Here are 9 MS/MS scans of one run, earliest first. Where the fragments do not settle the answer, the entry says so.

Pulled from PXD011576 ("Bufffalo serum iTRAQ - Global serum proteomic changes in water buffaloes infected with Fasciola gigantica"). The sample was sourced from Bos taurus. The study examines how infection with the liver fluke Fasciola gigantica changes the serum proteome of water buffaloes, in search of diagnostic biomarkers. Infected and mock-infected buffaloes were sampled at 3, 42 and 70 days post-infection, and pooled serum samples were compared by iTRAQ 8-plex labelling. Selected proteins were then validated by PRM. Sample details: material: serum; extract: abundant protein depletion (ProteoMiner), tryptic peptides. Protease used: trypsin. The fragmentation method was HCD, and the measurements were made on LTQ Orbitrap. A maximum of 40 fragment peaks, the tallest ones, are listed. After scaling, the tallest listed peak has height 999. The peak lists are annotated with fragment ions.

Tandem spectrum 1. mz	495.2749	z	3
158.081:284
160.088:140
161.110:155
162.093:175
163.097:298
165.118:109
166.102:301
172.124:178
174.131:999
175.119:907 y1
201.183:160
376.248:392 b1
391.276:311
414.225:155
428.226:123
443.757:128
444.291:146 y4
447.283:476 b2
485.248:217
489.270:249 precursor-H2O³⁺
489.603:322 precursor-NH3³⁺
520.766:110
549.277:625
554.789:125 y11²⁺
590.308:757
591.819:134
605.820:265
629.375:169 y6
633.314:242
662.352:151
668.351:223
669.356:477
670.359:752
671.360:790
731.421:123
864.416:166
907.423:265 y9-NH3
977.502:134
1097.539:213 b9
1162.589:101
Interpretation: [+304.2054]-AAISGENAGLVR + a sodium ion in place of a proton (+21.982 Da) (site open) (0.90)
Protein: Inter-alpha-trypsin inhibitor heavy chain H1 (ITIH1, Q0VCM5)
Taxon: Bos taurus
Observed mass: 1482.803 Da

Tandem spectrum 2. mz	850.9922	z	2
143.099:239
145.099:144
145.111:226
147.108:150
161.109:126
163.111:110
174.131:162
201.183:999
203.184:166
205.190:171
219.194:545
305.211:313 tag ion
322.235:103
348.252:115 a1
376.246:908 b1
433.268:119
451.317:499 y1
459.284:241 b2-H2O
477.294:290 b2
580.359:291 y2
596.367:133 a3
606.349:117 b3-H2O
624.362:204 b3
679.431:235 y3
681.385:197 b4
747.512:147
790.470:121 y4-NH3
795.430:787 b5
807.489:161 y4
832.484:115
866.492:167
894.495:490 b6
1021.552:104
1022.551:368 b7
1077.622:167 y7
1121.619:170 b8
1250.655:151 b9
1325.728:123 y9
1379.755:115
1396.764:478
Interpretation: [+304.2054]-ATFGNVQVEK[+304.2054] (0.99)
Protein: Complement C3 (C3, Q2UVX4)
Taxon: Bos taurus
Observed mass: 1699.970 Da
Residues whose order the peaks leave open: none

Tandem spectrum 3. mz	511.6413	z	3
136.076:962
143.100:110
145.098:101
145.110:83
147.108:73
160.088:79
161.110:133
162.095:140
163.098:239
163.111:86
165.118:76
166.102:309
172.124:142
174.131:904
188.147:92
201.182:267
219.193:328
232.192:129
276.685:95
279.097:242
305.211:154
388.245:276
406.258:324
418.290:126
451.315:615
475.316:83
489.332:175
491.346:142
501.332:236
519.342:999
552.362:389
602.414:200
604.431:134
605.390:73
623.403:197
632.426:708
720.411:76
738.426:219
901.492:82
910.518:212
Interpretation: not identified
Observed mass: 1531.902 Da

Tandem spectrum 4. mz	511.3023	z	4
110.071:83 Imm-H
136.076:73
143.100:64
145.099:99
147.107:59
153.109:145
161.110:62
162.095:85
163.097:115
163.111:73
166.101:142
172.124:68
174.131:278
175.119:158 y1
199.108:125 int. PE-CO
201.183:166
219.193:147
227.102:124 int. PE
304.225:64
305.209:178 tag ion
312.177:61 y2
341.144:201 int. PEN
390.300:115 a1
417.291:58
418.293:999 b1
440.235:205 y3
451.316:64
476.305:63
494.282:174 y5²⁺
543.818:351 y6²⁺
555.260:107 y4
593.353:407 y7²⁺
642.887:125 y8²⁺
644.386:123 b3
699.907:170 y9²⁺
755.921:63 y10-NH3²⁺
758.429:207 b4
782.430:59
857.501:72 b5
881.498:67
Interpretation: [+304.2054]-LPENVVVK[+304.2054]DQHR (0.99)
Observed mass: 2041.180 Da
Residues whose order the peaks leave open: P2-E3

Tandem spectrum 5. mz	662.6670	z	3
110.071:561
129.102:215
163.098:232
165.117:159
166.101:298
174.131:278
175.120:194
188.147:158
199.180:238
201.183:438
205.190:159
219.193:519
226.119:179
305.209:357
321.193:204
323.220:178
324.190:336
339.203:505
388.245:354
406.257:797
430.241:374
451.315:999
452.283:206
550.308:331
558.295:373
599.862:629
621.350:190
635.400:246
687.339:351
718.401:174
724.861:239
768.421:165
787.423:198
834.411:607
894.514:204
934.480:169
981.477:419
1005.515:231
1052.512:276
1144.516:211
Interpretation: no peptide assigned
Observed mass: 1984.979 Da

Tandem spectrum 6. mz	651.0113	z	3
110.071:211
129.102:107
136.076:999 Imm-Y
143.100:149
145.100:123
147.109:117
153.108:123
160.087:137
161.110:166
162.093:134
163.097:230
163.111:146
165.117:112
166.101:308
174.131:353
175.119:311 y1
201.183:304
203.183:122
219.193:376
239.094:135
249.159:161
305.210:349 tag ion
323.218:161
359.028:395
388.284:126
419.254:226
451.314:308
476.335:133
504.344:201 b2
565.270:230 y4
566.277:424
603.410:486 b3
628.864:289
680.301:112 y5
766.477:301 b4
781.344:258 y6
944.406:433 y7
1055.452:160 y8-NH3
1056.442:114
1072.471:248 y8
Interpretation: K[+304.2054]AVYLQYTDENFR (0.95)
Protein: ferroxidase (CP, A0A3Q1NJB1)
Taxon: Bos taurus
Observed mass: 1950.012 Da
Residues whose order the peaks leave open: K1-A2, E10-F12

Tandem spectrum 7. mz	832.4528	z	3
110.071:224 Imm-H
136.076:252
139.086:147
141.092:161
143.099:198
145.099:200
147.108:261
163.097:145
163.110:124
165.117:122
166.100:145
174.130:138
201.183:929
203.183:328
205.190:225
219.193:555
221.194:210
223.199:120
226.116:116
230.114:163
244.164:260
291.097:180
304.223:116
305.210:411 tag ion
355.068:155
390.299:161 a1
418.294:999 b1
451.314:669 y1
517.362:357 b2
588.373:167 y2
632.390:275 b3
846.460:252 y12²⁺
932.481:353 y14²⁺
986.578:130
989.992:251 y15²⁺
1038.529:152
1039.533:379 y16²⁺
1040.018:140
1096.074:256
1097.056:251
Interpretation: [+304.2054]-LVN[+0.9840]GDTSC[+58.0055]SGRLEVLHK[+304.2054] (0.50)
Observed mass: 2494.337 Da

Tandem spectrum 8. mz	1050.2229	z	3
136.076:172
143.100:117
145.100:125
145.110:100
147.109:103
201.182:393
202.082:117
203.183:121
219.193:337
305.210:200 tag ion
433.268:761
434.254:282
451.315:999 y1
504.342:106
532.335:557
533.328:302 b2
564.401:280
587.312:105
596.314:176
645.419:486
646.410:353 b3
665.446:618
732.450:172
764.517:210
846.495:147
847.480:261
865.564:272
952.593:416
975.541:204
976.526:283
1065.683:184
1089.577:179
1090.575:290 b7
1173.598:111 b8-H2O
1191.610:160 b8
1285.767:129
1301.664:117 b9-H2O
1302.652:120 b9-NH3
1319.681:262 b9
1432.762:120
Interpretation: [+304.2054]-N[+0.9840]LLESMPTQSEQEK[+304.2054]EVNMK[+304.2054] (0.40)
Observed mass: 3147.647 Da

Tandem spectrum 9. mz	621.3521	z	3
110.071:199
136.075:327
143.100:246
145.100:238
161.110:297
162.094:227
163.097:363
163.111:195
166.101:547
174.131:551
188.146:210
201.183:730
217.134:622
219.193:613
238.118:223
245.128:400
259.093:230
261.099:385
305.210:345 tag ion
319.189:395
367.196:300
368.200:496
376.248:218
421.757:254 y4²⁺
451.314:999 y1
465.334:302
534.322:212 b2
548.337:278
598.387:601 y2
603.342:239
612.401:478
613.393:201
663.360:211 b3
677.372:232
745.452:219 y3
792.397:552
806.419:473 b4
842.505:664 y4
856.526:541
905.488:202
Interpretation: [+304.2054]-TQEE[+14.0157]LTPFFK[+304.2054] (0.45); alternatively [+304.2054]-TQE[+14.0157]ELTPFFK[+304.2054] (0.25)
The peaks do not settle the modification site.
Observed mass: 1861.034 Da